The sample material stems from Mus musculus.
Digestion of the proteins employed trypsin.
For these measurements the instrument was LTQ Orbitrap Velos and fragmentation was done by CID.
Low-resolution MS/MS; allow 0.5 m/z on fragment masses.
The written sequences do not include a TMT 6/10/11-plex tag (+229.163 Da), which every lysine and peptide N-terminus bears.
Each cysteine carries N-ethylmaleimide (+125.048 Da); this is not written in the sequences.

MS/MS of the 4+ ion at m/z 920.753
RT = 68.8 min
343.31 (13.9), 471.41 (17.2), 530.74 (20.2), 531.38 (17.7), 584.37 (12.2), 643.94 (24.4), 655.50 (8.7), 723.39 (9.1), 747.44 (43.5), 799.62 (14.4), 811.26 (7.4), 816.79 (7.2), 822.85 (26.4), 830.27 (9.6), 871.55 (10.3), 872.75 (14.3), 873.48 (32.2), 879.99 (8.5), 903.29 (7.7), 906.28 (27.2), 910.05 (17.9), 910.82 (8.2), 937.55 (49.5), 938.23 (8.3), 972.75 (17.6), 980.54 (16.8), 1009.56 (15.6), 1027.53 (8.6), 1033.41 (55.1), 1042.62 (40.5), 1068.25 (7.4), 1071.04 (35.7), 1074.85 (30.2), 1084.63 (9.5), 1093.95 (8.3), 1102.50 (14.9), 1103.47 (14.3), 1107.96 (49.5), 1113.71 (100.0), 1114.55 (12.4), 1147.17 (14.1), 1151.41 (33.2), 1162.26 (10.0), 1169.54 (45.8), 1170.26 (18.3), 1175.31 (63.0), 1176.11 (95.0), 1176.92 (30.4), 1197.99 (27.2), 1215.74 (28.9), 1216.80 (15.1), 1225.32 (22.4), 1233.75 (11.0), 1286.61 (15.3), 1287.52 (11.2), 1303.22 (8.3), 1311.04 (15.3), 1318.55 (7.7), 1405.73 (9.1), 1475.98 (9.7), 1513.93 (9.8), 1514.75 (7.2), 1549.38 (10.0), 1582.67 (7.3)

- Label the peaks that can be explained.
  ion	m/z
y7++	530.74
y9+ +PE	1286.61
y9++	643.94
y13++	830.27
y14++ +V	879.99
y17+++ +RPC	747.44
y21++	1318.55
y23++ +SS	1405.73
y23+++	937.55
y24+++ +E	980.54
y25+++ +S	1009.56
y27+++ +IA	1071.04
y28+++ +Q	1113.71
b1+ +I	343.31
b2+ +Q	471.41
b3+ +I	584.37
b4+ +A	655.50
b6+ +SE	871.55
b9+ +SSG	1102.50
b10+ +I	1215.74
b13++ +PER	799.62
b17++	1068.25
b19++ +TG	1147.17
b20++ +T	1197.99
b22++ +PE	1311.04
b28+++	1169.54
b8-H2O+	1027.53
b9-H2O+	1084.63
b10+ M+1	1216.80
y9+ M+1	1287.52

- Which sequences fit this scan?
  1. IQIASESSGIPERPCVLTGTPESIEQAKR, 99%

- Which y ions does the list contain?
  y7, y9, y13, y14, y17, y21, y23, y24, y25, y27 and y28.